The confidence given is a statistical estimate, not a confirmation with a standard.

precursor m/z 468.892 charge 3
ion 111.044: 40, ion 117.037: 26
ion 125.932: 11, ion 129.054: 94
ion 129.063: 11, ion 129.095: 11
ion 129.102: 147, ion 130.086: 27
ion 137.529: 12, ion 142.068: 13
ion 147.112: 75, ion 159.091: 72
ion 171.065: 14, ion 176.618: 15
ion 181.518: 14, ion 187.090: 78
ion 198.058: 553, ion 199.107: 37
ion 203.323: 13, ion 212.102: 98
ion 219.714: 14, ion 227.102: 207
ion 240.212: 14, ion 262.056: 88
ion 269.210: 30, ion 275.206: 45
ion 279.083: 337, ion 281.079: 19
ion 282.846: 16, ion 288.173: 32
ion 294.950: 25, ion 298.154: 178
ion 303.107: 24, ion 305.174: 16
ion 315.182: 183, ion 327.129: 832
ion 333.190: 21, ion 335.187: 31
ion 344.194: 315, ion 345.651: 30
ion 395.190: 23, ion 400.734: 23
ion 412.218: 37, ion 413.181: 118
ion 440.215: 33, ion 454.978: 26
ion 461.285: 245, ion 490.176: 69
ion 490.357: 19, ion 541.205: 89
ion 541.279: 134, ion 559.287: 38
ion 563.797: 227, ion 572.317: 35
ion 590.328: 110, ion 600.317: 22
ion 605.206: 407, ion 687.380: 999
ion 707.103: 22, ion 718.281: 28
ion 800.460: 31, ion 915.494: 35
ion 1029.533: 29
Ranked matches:
  M[+15.9949]MPNDIPEWKK 0.55
  MM[+15.9949]PNDIPEWKK 0.40
The fragments leave the site open.
Protein match: ATP-dependent RNA helicase DHX8 (DHX8, Q14562)
Neutral mass: 1403.654 Da
Explained peaks (first sequence): 129.102 = y1-H2O | 130.086 = y1-NH3 | 147.112 = y1 | 159.091 = imm(W) | 199.107 = int(PE-CO) | 212.102 = int(PN) | 227.102 = int(PE) | 275.206 = y2 | 279.083 = b2 | 315.182 = int(WK) | 327.129 = int(PND) | 335.187 = y5-H2O(2+) | 344.194 = y5(2+) | 400.734 = y6(2+) | 413.181 = int(PEW) | 440.215 = int(PNDI) | 461.285 = y3 | 490.176 = b4 | 541.205 = b5-CH4SO | 541.279 = int(PEWK) | 563.797 = y9(2+) | 572.317 = y4-H2O | 590.328 = y4 | 605.206 = b5 | 687.380 = y5 | 718.281 = b6 | 800.460 = y6 | 915.494 = y7 | 1029.533 = y8

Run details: Source organism: Homo sapiens. Fragmentation = HCD.